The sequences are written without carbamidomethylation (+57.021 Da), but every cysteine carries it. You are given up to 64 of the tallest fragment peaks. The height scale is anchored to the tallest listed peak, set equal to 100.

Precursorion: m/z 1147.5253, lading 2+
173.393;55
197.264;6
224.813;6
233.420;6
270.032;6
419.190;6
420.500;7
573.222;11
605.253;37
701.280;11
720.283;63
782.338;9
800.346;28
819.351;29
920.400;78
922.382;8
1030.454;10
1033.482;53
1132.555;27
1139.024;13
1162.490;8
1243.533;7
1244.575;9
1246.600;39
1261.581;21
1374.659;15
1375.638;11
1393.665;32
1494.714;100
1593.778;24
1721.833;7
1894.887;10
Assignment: AAEEGDQVTFNVITVDGERED (near certain, 99%)
PTMs: none; Precursor error: +0.6 ppm; Intensity explained: 84%; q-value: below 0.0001; From protein: Trigger factor (tig, A0A0D8FY46); Location: 159-179; Taxon: Ferrimicrobium acidiphilum; Measured neutral mass: 2293.036 Da; Cleavage: one end was not made by the enzyme; Stretches of unproven order: A1-D6, G17-E18, R19-D21
Explained peaks: 419.190 y3, 605.253 y5, 720.283 y6, 819.351 y7, 920.400 y8, 1033.482 y9, 1132.555 y10, 1246.600 y11, 1393.665 y12, 1494.714 y13, 1593.778 y14, 1721.833 y15, 573.222 b6, 701.280 b7, 800.346 b8, 1162.490 b11, 1261.581 b12, 1374.659 b13, 1375.638 y12-H2O, 782.338 b8-H2O, 1030.454 b10-H2O, 1139.024 precursor-NH3^2

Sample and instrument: Sample: Ferrimicrobium acidiphilum DSM 19497. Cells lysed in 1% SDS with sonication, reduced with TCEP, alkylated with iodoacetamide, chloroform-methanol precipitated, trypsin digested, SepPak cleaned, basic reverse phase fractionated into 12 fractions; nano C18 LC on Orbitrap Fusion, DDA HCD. Sample details: run type: fraction series; strain: DSM 19497; material: cells; fraction: basic reverse phase fraction 04. Proteolytic enzyme: trypsin. Tandem mass spectra were obtained on Orbitrap Fusion by means of HCD fragmentation.